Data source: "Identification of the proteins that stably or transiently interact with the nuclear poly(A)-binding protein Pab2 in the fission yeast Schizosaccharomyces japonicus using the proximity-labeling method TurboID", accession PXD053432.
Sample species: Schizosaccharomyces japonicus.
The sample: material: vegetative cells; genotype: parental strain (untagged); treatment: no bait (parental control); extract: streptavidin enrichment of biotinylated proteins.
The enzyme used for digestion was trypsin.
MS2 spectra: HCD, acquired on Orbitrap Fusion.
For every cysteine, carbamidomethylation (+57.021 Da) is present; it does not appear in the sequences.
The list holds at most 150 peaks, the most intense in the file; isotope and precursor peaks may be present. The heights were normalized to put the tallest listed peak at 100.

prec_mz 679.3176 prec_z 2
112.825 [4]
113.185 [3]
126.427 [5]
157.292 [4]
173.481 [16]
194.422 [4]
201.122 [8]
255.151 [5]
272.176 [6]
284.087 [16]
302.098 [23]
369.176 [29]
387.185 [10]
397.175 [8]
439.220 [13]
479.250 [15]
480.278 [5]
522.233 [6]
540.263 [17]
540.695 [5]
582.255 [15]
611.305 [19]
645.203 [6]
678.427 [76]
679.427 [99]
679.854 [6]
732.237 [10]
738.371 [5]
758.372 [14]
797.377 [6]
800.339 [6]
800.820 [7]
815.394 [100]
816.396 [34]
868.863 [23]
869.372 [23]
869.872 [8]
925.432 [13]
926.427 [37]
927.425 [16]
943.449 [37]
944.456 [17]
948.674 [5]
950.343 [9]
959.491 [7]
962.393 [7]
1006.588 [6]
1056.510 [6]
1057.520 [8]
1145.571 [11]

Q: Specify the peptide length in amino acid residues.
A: Residue count: 12.

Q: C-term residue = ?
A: Lysine, i.e. K.

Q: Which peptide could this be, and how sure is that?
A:
1) EGDIQGFATYEK [firm, 99%]

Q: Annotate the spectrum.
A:
  284.09 b3-H2O
  302.10 b3
  397.18 b4-H2O
  439.22 y3
  540.26 y4
  582.26 b6-H2O
  611.31 y5
  758.37 y6
  797.38 y7-H2O
  815.39 y7
  816.40 y7+i
  925.43 y8-H2O
  926.43 y8-NH3
  927.43 y8-NH3+i
  943.45 y8
  944.46 y8+i

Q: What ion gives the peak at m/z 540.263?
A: m/z 540.263 is due to y4, that is, the last 4 residues (TYEK), charge 1+.

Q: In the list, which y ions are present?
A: y3, y4, y5, y6, y7 and y8.